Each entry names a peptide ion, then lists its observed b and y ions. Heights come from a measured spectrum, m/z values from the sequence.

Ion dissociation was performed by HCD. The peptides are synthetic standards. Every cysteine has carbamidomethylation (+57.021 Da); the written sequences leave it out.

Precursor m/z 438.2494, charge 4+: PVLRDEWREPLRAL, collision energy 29
551.65=100 (y13^3)
518.62=55 (y12^3)
520.80=15 (y8^2)
480.93=8 (y11^3)
569.38=7 (y5)
585.32=5 (y9^2)
197.13=3 (b2)
394.54=3 (b9^3)
132.10=2 (y1)
642.84=2 (y10^2)
285.19=1 (y5^2)
291.17=1 (b5^2)
698.42=1 (y6)

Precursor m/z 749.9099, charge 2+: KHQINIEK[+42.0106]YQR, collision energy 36
1233.66=100 (y9)
1105.60=81 (y8)
992.52=63 (y7)
636.35=26 (y4)
266.16=24 (b2)
878.47=20 (y6)
685.86=17 (y10^2)
175.12=16 (y1)
765.39=16 (y5)
394.22=9 (b3)
1370.72=8 (y10)
466.24=4 (y3)
303.18=3 (y2)

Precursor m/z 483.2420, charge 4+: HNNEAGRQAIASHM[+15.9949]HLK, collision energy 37
489.73=100 (b9^2)
546.27=41 (b10^2)
252.11=38 (b2)
454.21=38 (b8^2)
625.31=38 (b12^2)
147.11=37 (y1)
581.79=30 (b11^2)
397.26=21 (y3)
260.20=18 (y2)
693.83=18 (b13^2)
495.19=16 (b4)
544.29=16 (y4)
511.90=14 (b14^3)
390.18=11 (b7^2)
767.35=11 (b14^2)
839.42=11 (y7)
366.15=9 (b3)
681.35=9 (y5)
1249.60=8 (b12)
768.38=7 (y6)
462.89=6 (b13^3)
341.18=3 (y5^2)
1162.57=3 (b11)
384.69=2 (y6^2)

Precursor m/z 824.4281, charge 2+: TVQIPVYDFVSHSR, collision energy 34
1206.59=100 (y10)
329.18=43 (b3)
201.12=23 (b2)
732.38=18 (y6)
1010.47=12 (y8)
603.80=9 (y10^2)
1319.67=8 (y11)
175.12=7 (y1)
847.41=7 (y7)
486.24=5 (y4)
1109.54=5 (y9)
442.27=3 (b4)
585.31=3 (y5)
737.37=3 (b13^2)
399.21=2 (y3)
262.15=1 (y2)
1447.73=1 (y12)

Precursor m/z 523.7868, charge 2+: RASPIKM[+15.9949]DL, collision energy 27
653.41=100 (b6)
458.24=67 (b8^2)
525.31=49 (b5)
394.16=25 (y3)
522.26=20 (y4)
400.73=17 (b7^2)
315.18=10 (b3)
732.40=5 (y6)
247.13=4 (y2)
800.44=4 (b7)
132.10=2 (y1)
228.15=2 (b2)
327.21=1 (b6^2)

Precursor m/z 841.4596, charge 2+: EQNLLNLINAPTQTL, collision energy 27
559.31=100 (y5)
630.35=32 (y6)
1123.61=25 (b10)
744.39=23 (y7)
233.15=21 (y2)
825.45=21 (b7)
485.24=19 (b4)
1321.71=15 (b12)
598.32=14 (b5)
857.47=14 (y8)
372.15=12 (b3)
938.53=12 (b8)
361.21=9 (y3)
712.36=9 (b6)
132.10=7 (y1)
258.11=7 (b2)
1052.57=5 (b9)
1084.60=5 (y10)
462.26=2 (y4)
1449.77=2 (b13)
1197.68=1 (y11)

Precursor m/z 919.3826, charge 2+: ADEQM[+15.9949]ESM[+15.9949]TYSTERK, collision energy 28
826.35=100 (y13^2)
620.34=72 (y5)
1118.51=60 (y9)
1247.56=44 (y10)
884.45=40 (y7)
303.21=37 (y2)
783.40=34 (y6)
591.21=28 (b5)
1394.59=28 (y11)
533.30=24 (y4)
1031.48=24 (y8)
761.83=23 (y12^2)
720.25=22 (b6)
697.80=21 (y11^2)
444.17=18 (b4)
187.07=15 (b2)
316.11=15 (b3)
432.26=13 (y3)
883.86=11 (y14^2)
807.28=8 (b7)

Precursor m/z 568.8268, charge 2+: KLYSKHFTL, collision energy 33
895.47=100 (y7)
517.28=60 (y4)
1008.55=48 (y8)
233.15=45 (y2)
732.40=38 (y6)
452.76=26 (b7^2)
242.19=24 (b2)
503.28=24 (b8^2)
620.38=19 (b5)
904.50=19 (b7)
405.25=14 (b3)
645.37=12 (y5)
757.44=12 (b6)
132.10=10 (y1)
380.22=7 (y3)
448.24=7 (y7^2)
492.28=7 (b4)

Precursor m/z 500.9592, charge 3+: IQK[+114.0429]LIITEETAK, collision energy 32
678.33=100 (y6)
791.41=46 (y7)
577.28=27 (y5)
597.37=27 (b4)
710.46=27 (b5)
147.11=20 (y1)
448.24=18 (y4)
242.15=16 (b2)
319.20=13 (y3)
484.29=11 (b3)
904.50=11 (y8)
218.15=7 (y2)
299.19=4 (b4^2)
339.67=3 (y6^2)
355.73=3 (b5^2)
396.21=3 (y7^2)
630.36=3 (y10^2)
694.39=2 (y11^2)
823.54=2 (b6)
1017.58=2 (y9)
242.65=1 (b3^2)

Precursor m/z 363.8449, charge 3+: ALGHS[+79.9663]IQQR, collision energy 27
453.20=100 (y7^2)
544.32=52 (y4)
424.69=37 (y6^2)
509.75=34 (y8^2)
431.24=31 (y3)
711.32=28 (y5)
175.12=27 (y1)
303.18=25 (y2)
185.13=15 (b2)
379.21=2 (b4)

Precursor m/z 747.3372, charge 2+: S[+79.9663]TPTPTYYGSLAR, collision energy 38
1027.52=100 (y9)
1128.57=41 (y10)
829.42=27 (y7)
666.36=26 (y6)
930.47=23 (y8)
503.29=19 (y5)
514.26=11 (y9^2)
175.12=9 (y1)
1225.62=9 (y11)
446.27=3 (y4)
246.16=2 (y2)
359.24=2 (y3)
564.79=2 (y10^2)